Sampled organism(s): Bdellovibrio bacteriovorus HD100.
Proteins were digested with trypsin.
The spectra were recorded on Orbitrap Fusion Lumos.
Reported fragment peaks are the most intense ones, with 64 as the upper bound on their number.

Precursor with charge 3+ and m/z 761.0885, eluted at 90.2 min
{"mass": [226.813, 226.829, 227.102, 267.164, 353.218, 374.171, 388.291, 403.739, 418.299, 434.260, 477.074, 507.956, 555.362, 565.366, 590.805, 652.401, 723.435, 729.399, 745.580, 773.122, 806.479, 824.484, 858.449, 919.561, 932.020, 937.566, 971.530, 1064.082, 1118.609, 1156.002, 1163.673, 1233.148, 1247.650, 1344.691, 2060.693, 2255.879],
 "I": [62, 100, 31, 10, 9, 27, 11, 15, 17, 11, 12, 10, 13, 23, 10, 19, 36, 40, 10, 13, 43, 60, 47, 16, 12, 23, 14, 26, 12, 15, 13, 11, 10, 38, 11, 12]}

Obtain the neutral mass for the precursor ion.
From (m/z − 1.00728) × 3 we get 2280.244 Da.

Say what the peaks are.
y6 729.40, y7 858.45, y8 971.53, y9 1118.61, y10 1247.65, y11 1344.69, b1 418.30, b2 565.37, b3 652.40, b4 723.44, b5 824.48, b6 937.57, b8 1163.67, b5-18 806.48, b6-18 919.56, int PE 227.10, int PEF 374.17

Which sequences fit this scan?
[+304.2071]-LFSATLPEFLEGQQQLR
P(correct): 99%
Alternative assignments: none close

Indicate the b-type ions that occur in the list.
b1, b2, b3, b4, b5, b6 and b8.